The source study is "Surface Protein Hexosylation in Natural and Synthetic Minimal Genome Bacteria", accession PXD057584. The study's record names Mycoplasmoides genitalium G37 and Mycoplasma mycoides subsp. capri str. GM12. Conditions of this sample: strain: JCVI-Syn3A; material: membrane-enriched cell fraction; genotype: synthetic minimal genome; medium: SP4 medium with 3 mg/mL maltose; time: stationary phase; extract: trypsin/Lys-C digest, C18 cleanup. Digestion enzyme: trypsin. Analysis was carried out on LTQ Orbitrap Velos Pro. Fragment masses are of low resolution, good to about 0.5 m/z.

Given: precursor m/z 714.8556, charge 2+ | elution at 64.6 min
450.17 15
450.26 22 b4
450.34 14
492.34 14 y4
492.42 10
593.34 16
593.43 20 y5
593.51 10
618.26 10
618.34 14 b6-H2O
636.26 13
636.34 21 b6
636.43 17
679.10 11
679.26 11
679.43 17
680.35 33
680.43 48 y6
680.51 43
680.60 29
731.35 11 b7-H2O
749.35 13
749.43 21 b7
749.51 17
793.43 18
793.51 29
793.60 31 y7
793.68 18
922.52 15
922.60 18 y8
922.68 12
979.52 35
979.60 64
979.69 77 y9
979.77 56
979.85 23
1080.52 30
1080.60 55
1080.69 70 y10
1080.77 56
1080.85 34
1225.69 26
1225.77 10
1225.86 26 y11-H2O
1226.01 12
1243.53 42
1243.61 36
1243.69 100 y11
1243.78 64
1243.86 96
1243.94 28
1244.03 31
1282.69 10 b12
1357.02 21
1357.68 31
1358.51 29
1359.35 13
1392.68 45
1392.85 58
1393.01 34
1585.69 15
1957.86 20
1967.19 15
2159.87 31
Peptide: [+57.0215]-GAYTGEISTTMLK - 0.35
Precursor neutral mass: 1427.697 Da